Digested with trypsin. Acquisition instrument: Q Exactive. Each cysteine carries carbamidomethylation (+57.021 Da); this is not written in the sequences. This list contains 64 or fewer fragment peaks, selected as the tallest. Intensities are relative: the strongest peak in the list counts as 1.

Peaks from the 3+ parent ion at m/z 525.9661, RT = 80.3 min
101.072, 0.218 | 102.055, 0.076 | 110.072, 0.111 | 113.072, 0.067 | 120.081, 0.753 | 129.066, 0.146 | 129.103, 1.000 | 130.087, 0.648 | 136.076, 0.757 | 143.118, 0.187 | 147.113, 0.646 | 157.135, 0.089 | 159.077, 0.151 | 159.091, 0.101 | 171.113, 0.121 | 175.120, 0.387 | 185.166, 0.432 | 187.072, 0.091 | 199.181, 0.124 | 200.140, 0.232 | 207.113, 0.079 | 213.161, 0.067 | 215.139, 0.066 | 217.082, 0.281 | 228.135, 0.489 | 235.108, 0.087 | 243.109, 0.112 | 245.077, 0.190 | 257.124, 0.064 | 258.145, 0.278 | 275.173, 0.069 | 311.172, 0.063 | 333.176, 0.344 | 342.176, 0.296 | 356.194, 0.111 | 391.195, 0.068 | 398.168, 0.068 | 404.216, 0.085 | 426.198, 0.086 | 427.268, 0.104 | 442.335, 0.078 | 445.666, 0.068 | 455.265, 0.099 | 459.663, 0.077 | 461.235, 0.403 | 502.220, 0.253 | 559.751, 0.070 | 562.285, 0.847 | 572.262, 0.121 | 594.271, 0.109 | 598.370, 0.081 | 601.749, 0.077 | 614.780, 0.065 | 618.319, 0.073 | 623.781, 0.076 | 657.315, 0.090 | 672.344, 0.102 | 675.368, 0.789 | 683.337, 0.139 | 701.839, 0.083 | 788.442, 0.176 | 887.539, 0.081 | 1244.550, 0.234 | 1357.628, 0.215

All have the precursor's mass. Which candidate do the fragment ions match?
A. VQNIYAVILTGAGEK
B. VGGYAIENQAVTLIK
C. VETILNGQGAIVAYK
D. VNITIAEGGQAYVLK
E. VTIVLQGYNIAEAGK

It's A: VQNIYAVILTGAGEK.

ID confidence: 0.99
Interpreted peaks:
147.113  y1 +K
333.176  y3 +GE
404.216  y4 +A
461.235  y5 +G
562.285  y6 +T
675.368  y7 +L
228.135  b2 +VQ
342.176  b3 +N
455.265  b4 +I
618.319  b5 +Y
788.442  b7 +AV
129.103  y1-H2O
130.087  y1-NH3
258.145  y2-H2O
672.344  b6-NH3
200.140  a2
427.268  a4
129.066  internal GA
143.118  internal AV-CO
159.077  internal TG
171.113  internal AV
185.166  internal VI-CO
187.072  internal GE
207.113  internal YA-CO
213.161  internal VI
215.139  internal LT
235.108  internal YA
243.109  internal QN
356.194  internal QNI
101.072  immonium Q
102.055  immonium E
136.076  immonium Y